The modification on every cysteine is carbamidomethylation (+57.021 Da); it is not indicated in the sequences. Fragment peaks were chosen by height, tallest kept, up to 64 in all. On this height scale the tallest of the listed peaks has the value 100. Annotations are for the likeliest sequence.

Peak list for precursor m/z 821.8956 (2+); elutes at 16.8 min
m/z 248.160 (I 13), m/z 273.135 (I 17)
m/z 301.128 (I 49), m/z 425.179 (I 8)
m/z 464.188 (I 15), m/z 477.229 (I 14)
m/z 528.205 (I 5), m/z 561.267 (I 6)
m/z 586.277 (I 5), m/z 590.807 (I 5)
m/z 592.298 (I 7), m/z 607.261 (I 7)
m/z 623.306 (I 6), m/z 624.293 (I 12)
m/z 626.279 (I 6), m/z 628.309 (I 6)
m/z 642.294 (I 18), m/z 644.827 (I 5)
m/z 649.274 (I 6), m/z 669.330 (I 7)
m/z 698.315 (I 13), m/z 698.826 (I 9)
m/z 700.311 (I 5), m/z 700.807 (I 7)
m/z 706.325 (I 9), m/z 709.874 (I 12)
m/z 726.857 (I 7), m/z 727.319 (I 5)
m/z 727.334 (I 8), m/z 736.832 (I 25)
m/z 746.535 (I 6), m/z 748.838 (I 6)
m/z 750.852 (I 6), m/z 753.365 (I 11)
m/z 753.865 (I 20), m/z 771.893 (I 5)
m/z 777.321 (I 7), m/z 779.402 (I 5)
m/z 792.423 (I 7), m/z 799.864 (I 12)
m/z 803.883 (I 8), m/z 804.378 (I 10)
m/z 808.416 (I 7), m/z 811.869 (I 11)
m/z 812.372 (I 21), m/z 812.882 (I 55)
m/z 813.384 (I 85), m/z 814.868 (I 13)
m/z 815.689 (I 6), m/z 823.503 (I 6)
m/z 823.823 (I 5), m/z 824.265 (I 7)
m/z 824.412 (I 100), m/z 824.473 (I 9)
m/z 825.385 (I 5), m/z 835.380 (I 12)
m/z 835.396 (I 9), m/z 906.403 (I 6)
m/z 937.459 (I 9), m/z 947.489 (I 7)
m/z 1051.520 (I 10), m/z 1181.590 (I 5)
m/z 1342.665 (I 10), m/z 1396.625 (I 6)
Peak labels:
y2	248.160
a2	273.135
b2	301.128
b3	464.188
y4	477.229
b4	592.298
y5-NH3	607.261
y5	624.293
b11++	698.315
b5	706.325
b12++	748.838
y12++	753.365
y12++ isotope	753.865
y7	808.416
parent-H2O++	812.882
parent-NH3++	813.384
b6	835.380
b7	906.403
y8	937.459
y9	1051.520
y11	1342.665
Top candidate: HYYKNEALFNDTK
Posterior probability: 99%
PTMs: none
Precursor mass error: -1.3 ppm
Bond coverage: 11 of 12
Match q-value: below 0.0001
Neutral mass: 1641.777 Da
Stretches of unproven order: N10-D11

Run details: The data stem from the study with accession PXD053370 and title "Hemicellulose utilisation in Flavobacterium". The sample is from Flavobacterium sp. F52. Sample conditions: strain: DSM2064 (UW101); material: whole cells; medium: minimal A medium with glucose. Digestion was done with trypsin. MS used: Orbitrap Fusion.